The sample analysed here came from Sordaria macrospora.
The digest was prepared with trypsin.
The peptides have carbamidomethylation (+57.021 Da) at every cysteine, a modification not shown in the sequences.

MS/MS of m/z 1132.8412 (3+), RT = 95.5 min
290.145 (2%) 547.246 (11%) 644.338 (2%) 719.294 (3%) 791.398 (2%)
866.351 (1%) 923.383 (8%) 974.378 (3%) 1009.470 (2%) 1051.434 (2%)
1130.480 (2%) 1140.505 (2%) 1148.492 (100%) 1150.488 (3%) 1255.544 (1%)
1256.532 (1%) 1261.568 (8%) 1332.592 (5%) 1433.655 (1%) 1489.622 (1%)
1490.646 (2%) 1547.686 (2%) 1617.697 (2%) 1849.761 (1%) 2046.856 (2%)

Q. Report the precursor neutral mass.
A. Mass (neutral) 3395.502 Da, computed as (m/z − 1.00728) × 3.

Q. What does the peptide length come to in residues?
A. 30 residues long.

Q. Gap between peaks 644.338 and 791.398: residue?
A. Gap: 147.060 | Match: phenylalanine (F) | Residue mass: 147.068

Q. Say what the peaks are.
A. y2 at 290.145 | y5 at 547.246 | y7 at 719.294 | y8 at 866.351 | y9 at 923.383 | y10 at 1051.434 | y11 at 1148.492 | y12 at 1261.568 | y13 at 1332.592 | y14 at 1433.655 | y15 at 1547.686 | b5 at 644.338 | b6 at 791.398 | b8 at 1009.470 | b9 at 1140.505 | b10 at 1255.544 | b12 at 1489.622 | b13 at 1617.697 | b15 at 1849.761 | y11-H2O at 1130.480 | b17-H2O at 2046.856

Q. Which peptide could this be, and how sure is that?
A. KIESWFSMMDSFQTMNTAIPQGFGDGAEDR
Confidence: confident

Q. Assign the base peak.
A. Assignment for m/z 1148.492: y11, i.e. the last 11 residues (PQGFGDGAEDR), charge 1+.

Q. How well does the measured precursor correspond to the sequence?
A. Using the theoretical m/z of 1132.8372, one obtains an error of +3.6 ppm.

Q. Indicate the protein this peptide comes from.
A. Heterokaryon incompatibility domain-containing protein (SMACR_08522, A0A8S8ZHQ2), residues 198 to 227.